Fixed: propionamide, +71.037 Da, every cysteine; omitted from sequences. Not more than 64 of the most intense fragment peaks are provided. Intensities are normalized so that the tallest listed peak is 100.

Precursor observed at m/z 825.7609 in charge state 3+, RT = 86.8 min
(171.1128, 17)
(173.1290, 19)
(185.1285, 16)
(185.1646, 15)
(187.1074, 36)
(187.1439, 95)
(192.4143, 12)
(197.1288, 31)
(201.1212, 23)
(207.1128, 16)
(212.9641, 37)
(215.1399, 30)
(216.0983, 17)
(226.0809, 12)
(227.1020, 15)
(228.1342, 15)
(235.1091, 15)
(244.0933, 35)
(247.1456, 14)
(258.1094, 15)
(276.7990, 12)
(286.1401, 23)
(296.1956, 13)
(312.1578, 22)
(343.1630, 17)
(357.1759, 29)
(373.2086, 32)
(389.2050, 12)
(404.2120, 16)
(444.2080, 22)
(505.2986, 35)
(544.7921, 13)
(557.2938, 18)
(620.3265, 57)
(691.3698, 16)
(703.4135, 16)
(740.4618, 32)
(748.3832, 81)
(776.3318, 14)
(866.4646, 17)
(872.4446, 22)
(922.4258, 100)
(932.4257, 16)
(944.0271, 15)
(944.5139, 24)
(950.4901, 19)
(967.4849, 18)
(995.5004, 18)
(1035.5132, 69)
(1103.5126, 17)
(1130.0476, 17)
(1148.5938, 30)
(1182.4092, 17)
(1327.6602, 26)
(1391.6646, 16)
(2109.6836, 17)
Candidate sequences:
* SVEQLTDVLVNEILCGADGTSIK [near certain]
Mods: only the fixed ones
Monoisotopic mass: 2474.2574 Da
Mass error: +1.4 ppm
Source protein: N-acetyltaurine hydrolase (PTER, A6QLJ8)
Residues: 141-163
Order not shown by the fragments: S1-V2, E3-Q4, T6-V8, L9-V10, N11-E12, G19-K23
Labelled peaks: b2 187.1074 | int GAD 244.0933 | int VNE 343.1630 | int VEQ 357.1759 | b4 444.2080 | y5 505.2986 | b5 557.2938 | y6 620.3265 | y7 691.3698 | y8 748.3832 | b8 872.4446 | y9 922.4258 | y10 1035.5132 | y11 1148.5938 | b12 1327.6602 | y13 1391.6646

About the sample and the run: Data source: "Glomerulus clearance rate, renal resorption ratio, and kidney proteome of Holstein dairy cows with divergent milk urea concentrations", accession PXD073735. This sample is of Bos taurus origin. The proteins had been digested by trypsin. Mass spectrometer: Q Exactive HF.